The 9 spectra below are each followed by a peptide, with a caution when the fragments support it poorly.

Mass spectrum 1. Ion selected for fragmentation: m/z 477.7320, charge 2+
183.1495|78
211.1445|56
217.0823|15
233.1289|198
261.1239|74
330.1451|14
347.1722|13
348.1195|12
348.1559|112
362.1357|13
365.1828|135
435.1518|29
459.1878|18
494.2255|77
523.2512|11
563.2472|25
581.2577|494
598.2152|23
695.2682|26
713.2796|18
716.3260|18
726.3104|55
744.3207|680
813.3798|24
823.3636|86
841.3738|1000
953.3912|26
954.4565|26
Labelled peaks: 183.1495: a2; 211.1445: b2; 217.0823: internal SE; 233.1289: internal PY-CO; 261.1239: internal PY; 347.1722: y2-H2O; 348.1195: internal EW(diox); 348.1559: y2-NH3; 365.1828: y2; 435.1518: internal SEW(diox); 494.2255: y3; 563.2472: y4-H2O; 581.2577: y4; 598.2152: internal YSEW(diox); 695.2682: internal PYSEW(diox); 726.3104: y5-H2O; 744.3207: y5; 823.3636: y6-H2O; 841.3738: y6; 954.4565: parent
Peptide matches:
1. LPYSEW(diox)K (90%)
Theoretical neutral mass: 953.4494 Da; Cleavages seen: 5 of 6; Organism: Saccharomyces cerevisiae; Order not fixed by the main ion series: W6-K7

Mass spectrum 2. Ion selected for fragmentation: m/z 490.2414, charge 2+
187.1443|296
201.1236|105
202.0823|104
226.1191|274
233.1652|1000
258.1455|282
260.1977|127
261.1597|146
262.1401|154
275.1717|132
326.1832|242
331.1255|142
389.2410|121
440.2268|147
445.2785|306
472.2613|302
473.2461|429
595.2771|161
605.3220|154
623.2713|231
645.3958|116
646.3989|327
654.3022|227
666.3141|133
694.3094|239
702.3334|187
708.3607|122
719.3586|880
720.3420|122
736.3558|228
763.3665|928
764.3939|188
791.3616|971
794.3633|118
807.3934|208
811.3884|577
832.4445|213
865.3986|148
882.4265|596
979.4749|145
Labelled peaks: 226.1191: b3; 326.1832: y3; 440.2268: y4; 654.3022: b6; 763.3665: a7; 791.3616: b7; 794.3633: y7-NH3; 811.3884: y7; 865.3986: y8-NH3; 882.4265: y8; 979.4749: parent
Peptide matches:
1. PAGWQNHIG (99%)
Theoretical neutral mass: 978.4672 Da; Cleavages seen: 6 of 8; Organism: Saccharomyces cerevisiae; Order not fixed by the main ion series: W4-Q5, I8-G9

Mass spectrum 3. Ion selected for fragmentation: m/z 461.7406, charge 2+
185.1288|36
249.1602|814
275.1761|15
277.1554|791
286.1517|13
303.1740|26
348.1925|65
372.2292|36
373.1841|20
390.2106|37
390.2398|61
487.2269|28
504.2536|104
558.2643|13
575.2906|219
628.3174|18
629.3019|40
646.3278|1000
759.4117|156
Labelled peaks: 185.1288: internal LA; 249.1602: a2; 277.1554: b2; 286.1517: y3-NH3; 348.1925: b3; 373.1841: y4-NH3; 390.2106: y4; 487.2269: y5-NH3; 504.2536: y5; 558.2643: y6-NH3; 575.2906: y6; 628.3174: y7-H2O; 629.3019: y7-NH3; 646.3278: y7; 759.4117: y8
Peptide matches:
1. YLAANSGAR (99%)
Theoretical neutral mass: 921.4668 Da; Cleavages seen: 5 of 8; Organism: Saccharomyces cerevisiae; Termini: one end was not made by the enzyme; Order not fixed by the main ion series: S6-R9

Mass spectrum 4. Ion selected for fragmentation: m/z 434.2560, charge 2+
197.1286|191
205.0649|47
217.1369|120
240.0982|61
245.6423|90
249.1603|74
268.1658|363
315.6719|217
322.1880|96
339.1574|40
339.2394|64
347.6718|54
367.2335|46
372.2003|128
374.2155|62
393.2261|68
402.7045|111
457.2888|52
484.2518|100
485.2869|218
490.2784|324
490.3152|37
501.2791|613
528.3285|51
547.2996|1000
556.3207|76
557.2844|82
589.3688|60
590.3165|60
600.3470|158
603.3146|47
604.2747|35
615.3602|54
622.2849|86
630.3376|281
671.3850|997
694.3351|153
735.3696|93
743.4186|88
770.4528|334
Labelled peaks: 197.1286: b2; 268.1658: b3; 339.2394: a4; 367.2335: b4; 484.2518: y4-NH3; 501.2791: y4; 600.3470: y5; 671.3850: y6; 770.4528: y7
Peptide matches:
1. PVAVPTQR (99%)
Theoretical neutral mass: 866.4974 Da; Cleavages seen: 4 of 7; Organism: Saccharomyces cerevisiae; Order not fixed by the main ion series: P5-R8

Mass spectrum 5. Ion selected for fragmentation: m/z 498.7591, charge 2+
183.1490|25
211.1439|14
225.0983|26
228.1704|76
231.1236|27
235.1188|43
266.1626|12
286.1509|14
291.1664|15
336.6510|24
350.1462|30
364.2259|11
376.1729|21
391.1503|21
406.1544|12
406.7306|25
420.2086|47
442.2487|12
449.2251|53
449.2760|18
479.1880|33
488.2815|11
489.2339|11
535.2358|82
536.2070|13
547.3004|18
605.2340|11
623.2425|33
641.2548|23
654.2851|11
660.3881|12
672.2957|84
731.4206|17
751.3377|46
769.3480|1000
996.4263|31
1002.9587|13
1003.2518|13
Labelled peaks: 211.1439: b2-NH3; 228.1704: b2; 235.1188: internal PH; 291.1664: y3; 336.6510: y6++; 350.1462: internal PHD; 376.1729: y7-H2O++; 420.2086: y4; 449.2251: y8++; 479.1880: internal PHDE; 535.2358: y5; 536.2070: internal PHDEG; 623.2425: internal PHDEGS; 654.2851: y6-H2O; 672.2957: y6; 751.3377: y7-H2O; 769.3480: y7
Peptide matches:
1. VKPHDEGSK (99%)
Theoretical neutral mass: 995.5036 Da; Cleavages seen: 6 of 8; Termini: one end was not made by the enzyme; Order not fixed by the main ion series: G7-K9

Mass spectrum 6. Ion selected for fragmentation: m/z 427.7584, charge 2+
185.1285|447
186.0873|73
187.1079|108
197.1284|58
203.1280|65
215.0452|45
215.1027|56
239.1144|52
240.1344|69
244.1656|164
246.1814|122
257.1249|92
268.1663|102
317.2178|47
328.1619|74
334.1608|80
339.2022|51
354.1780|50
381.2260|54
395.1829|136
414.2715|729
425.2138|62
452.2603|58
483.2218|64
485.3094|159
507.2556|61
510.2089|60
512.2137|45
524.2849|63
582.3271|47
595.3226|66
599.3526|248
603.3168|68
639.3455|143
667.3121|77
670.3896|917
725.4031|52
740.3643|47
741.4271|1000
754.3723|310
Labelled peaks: 185.1285: b2; 186.0873: internal AN; 240.1344: internal APA; 246.1814: y2; 257.1249: internal AAN; 268.1663: internal PAV; 317.2178: y3; 328.1619: internal AANA; 339.2022: internal APAV; 354.1780: internal ANAP; 414.2715: y4; 485.3094: y5; 582.3271: y6-NH3; 599.3526: y6; 670.3896: y7; 741.4271: y8
Peptide matches:
1. IAANAPAVK (99%)
Theoretical neutral mass: 853.5022 Da; Cleavages seen: 7 of 8; Organism: Saccharomyces cerevisiae; Termini: one end was not made by the enzyme; Order not fixed by the main ion series: V8-K9

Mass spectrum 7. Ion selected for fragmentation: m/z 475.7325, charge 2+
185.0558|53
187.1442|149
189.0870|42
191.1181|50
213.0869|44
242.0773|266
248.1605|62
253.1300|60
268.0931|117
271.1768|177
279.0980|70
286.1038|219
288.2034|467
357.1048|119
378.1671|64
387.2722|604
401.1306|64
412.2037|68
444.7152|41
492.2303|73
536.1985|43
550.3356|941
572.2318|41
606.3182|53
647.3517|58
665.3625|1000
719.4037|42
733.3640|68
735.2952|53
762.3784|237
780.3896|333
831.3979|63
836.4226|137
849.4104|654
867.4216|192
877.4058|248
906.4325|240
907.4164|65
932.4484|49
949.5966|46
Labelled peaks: 185.0558: internal SD(-h2o); 189.0870: b2; 268.0931: b3-H2O; 271.1768: y2-NH3; 279.0980: internal DY; 286.1038: b3; 288.2034: y2; 378.1671: internal DYV; 387.2722: y3; 401.1306: b4; 550.3356: y4; 647.3517: y5-H2O; 665.3625: y5; 762.3784: y6; 831.3979: y7-H2O; 849.4104: y7
Peptide matches:
1. TSD(-h2o)DYVLR (40%)
2. TS(-h2o)DDYVLR (35%)
3. T(-h2o)SDDYVLR (10%)
Same sequence; the site is what is uncertain.

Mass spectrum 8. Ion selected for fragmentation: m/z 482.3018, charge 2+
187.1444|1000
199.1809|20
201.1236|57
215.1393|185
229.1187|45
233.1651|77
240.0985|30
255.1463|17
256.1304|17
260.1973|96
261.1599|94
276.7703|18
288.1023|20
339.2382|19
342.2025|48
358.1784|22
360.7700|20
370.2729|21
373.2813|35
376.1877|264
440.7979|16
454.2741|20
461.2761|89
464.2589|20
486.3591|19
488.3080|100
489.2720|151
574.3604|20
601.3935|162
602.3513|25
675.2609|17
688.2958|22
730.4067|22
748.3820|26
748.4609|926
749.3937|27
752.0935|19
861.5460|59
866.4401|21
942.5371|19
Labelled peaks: 187.1444: a2; 201.1236: internal LD-CO; 215.1393: b2; 229.1187: internal LD; 233.1651: internal LF-CO; 260.1973: y2; 261.1599: internal LF; 342.2025: internal LDI; 373.2813: y3; 376.1877: internal FLD; 488.3080: y4; 489.2720: internal LFLD; 601.3935: y5; 748.4609: y6; 861.5460: y7
Peptide matches:
1. TLFLDILK via the M+1 peak (99%)
Theoretical neutral mass: 961.5848 Da; Cleavages seen: 6 of 7; Organism: Saccharomyces cerevisiae; Order not fixed by the main ion series: L7-K8

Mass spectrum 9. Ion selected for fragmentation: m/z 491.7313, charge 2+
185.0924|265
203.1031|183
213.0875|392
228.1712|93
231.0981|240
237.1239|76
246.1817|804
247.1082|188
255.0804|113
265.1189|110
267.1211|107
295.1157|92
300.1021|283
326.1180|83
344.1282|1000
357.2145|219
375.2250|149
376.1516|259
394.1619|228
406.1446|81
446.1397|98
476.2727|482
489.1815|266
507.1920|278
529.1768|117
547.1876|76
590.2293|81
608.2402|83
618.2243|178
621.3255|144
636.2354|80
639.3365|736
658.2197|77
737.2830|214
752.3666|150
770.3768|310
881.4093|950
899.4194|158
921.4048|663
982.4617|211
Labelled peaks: 185.0924: a2; 203.1031: internal TE-CO; 213.0875: b2; 228.1712: y2-H2O; 231.0981: internal TE; 237.1239: internal YT-CO; 246.1817: y2; 247.1082: internal YT-H2O; 265.1189: internal YT; 267.1211: internal MY-CO; 295.1157: internal MY; 326.1180: b3-H2O; 344.1282: b3; 357.2145: y3-H2O; 375.2250: y3; 376.1516: internal YTE-H2O; 394.1619: internal YTE; 476.2727: y4; 489.1815: b4-H2O; 507.1920: b4; 590.2293: b5-H2O; 608.2402: b5; 621.3255: y5-H2O; 639.3365: y5; 737.2830: b6; 752.3666: y6-H2O; 770.3768: y6; 881.4093: y7-H2O; 899.4194: y7; 982.4617: parent
Peptide matches:
1. T(-h2o)EMYTEVK (75%)
2. TE(-h2o)MYTEVK (15%)
Same sequence; the site is what is uncertain.
Organism: Saccharomyces cerevisiae

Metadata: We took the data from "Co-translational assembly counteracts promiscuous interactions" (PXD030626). The sample was taken from Saccharomyces cerevisiae. The study asks whether structural motifs in yeast nucleoporins drive co-translational assembly of nuclear pore subcomplexes. Quantitative mass spectrometry of StrepII-tagged Nsp1 pull-downs compared complex composition between Nup57 wild-type and Nup57 mutant strains (alpha-beta domain deletion and CCS1 chimeras with Nup82). Proteins were subjected to digestion with trypsin. The instrument used was Orbitrap Fusion Lumos. Note that fragments of known charge are reported as if singly charged.